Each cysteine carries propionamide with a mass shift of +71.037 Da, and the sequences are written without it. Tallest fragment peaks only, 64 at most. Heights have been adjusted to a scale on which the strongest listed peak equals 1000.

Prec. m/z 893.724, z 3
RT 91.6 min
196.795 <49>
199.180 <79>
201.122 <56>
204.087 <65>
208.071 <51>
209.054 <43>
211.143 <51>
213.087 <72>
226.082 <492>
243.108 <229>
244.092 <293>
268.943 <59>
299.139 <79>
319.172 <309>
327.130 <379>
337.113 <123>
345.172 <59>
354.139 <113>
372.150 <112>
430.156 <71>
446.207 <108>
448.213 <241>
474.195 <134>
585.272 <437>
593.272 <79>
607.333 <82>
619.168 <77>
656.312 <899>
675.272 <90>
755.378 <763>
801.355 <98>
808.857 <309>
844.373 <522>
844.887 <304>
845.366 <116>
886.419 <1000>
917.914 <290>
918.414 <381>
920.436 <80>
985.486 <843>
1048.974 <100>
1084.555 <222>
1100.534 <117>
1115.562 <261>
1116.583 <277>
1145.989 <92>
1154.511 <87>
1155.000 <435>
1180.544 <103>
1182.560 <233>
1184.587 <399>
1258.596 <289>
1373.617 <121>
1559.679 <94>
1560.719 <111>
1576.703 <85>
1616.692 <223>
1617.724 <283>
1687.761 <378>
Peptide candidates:
1) ENQPDNFFAGGEDCVVMVAHESGR, 99%
Monoisotopic mass: 2678.1489 Da
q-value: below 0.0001
Protein match: Neurocan core protein (NCAN, O14594)
Protein positions: 1171-1194
Identified fragments:
y3 319.172
y4 448.213
y5 585.272
y6 656.312
y7 755.378
y8 886.419
y9 985.486
y10 1084.555
y11 1258.596
y12 1373.617
y14 1559.679
y15 1616.692
y15²⁺ 808.857
y16 1687.761
y16²⁺ 844.373
y17²⁺ 917.914
y21²⁺ 1154.511
b2 244.092
b3 372.150
y21-NH3²⁺ 1145.989
b2-H2O 226.082
b3-H2O 354.139
int PD 213.087
int NQ 243.108
int PDN 327.130
int PDNF 474.195
y17²⁺ isotope 918.414

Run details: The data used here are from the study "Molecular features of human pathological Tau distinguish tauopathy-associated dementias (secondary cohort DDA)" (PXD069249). Biological source: Homo sapiens. The sample: material: brain tissue, Brodmann area 39; extract: sarkosyl-insoluble fraction; clinical group: progressive supranuclear palsy. The sample was digested using trypsin. Fragment spectra were generated by HCD and measured on Q Exactive HF.